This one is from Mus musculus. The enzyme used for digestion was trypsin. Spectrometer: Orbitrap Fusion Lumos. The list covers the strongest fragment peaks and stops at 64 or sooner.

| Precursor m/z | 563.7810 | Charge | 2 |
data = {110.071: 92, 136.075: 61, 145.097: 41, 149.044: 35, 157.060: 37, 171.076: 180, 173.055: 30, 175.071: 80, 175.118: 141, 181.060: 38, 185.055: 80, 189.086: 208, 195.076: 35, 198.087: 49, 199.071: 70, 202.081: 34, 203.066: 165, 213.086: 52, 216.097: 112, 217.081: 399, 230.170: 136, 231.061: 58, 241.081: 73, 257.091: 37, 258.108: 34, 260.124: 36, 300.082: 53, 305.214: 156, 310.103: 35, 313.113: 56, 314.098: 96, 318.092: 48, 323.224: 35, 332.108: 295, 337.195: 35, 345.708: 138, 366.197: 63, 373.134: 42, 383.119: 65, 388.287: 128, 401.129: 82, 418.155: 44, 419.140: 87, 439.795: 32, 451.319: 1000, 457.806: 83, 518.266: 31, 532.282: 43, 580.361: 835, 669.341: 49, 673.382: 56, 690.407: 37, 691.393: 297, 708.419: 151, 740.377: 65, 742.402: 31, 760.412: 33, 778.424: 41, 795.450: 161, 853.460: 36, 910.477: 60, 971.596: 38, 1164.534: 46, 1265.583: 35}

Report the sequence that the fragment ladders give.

Precursor record: m/z 563.7810 | charge 2+ | neutral mass 1125.547 Da.

From a start of water plus a proton (19.018), the y ions read from the C-terminal end:
y1 451.319: +432.301 = K(+304.21)
y2 580.361: +129.042 = E
y3 708.419: +128.058 = Q
y4 795.450: +87.031 = S
y5 910.477: +115.027 = D
The whole peptide (MH+) lies 216.08 above the last y ion, matching possibly D + T, or E + S

b series, N-terminal end first, starting from the mass of a proton (1.007):
b2 217.081: +216.074 = possibly D + T, or E + S
b3 332.108: +115.027 = D
b4 419.140: +87.032 = S
Step from the last b ion to MH+ less water: 689.40 = a gap, left open

That gives [216.074]DSQEK[TMTpro]; these steps do not settle the rest.

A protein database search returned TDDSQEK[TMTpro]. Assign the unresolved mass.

216.074 = TD (calculated 216.075)
Calculated mass 1125.547 Da; observed 1125.547 Da.

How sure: 0.98
Labelled peaks:
int. DS-28 175.07
int. DS-18 185.06
a2 189.09
int. SQ-18 198.09
b2-18 199.07
int. DS 203.07
int. SQ 216.10
b2 217.08
int. DD 231.06
int. QE 258.11
int. DDS-18 300.08
whole tag 305.21
b3-18 314.10
int. DDS 318.09
b3 332.11
b4-18 401.13
b4 419.14
y1 451.32
y2 580.36
y3-18 690.41
y3-17 691.39
y3 708.42
y4-17 778.42
y4 795.45
y5 910.48